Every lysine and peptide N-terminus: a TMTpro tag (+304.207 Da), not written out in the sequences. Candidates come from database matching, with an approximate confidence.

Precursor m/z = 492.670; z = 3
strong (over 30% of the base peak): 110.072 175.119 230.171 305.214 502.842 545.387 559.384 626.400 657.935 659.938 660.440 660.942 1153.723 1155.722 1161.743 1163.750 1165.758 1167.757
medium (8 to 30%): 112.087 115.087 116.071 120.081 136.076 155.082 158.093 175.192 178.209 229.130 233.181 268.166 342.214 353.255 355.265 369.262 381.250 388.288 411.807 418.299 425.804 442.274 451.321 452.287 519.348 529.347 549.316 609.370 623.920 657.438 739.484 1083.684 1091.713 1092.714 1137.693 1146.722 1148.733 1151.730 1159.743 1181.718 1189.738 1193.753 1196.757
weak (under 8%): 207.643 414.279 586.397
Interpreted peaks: y1 +R (175.119); y5 (529.347); y6 +P (626.400); y7 +L (739.484); b1++ +K (369.262); b2++ +L (425.804); b4++ +PG (502.842); b5++ +I (559.384); y1-NH3 (158.093); y2-NH3 (229.130); y3-NH3 (342.214); y6-NH3 (609.370); int. LPG (268.166); int. LPGI (381.250); int. PGIIA (452.287); immonium R-NH3 (112.087); intact tag (305.214)
Candidate: KLPGIIAR
Probability correct: 99%
Calculated monoisotopic mass: 1474.9845 Da
Explained intensity: 28%
Protein's organism: Mus musculus
Precursor neutral mass: 1474.988 Da

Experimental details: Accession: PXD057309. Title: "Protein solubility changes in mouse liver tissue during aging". The origin of the sample is Mus musculus. The study examines how protein solubility changes in mouse liver with age, profiling soluble and insoluble (insolubilome) protein fractions. Liver tissue fractions from mice of different ages were TMT 18-plex labelled, pooled and fractionated, so each run holds all conditions. Sample details: run type: fraction series; material: liver; fraction: 15. The digesting enzyme was trypsin. MS/MS on Orbitrap Exploris 480, fragmentation by HCD.